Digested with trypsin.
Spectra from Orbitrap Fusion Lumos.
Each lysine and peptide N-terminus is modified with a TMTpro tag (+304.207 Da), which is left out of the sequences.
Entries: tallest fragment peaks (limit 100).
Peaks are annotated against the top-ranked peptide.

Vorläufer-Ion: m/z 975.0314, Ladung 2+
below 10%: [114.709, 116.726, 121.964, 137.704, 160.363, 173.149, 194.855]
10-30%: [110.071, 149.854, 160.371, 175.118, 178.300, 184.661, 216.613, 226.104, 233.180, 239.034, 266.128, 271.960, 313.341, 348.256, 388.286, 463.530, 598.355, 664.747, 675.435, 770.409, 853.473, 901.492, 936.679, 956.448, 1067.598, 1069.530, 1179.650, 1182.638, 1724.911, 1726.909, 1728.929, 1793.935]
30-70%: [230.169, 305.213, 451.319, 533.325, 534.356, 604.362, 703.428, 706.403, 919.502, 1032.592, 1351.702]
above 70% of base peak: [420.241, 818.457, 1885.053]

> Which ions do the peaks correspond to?
305.213 tag ion | 420.241 b1 | 451.319 y1 | 533.325 b2 | 534.356 y2-CH4SO | 598.355 y2 | 604.362 b3 | 675.435 a4 | 703.428 b4 | 706.403 y4-CH4SO | 770.409 y4 | 818.457 b5 | 853.473 y5-CH4SO | 901.492 b6-H2O | 919.502 b6 | 1032.592 b7 | 1067.598 y7-CH4SO | 1179.650 b8 | 1182.638 y8-CH4SO | 1351.702 b10

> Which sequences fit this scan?
DIAVDTLFGDM(ox)K - very high

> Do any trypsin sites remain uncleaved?
The peptide contains none.

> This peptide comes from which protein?
Nuclear prelamin A recognition factor (Narf, Q9CYQ7), residues 278 to 289.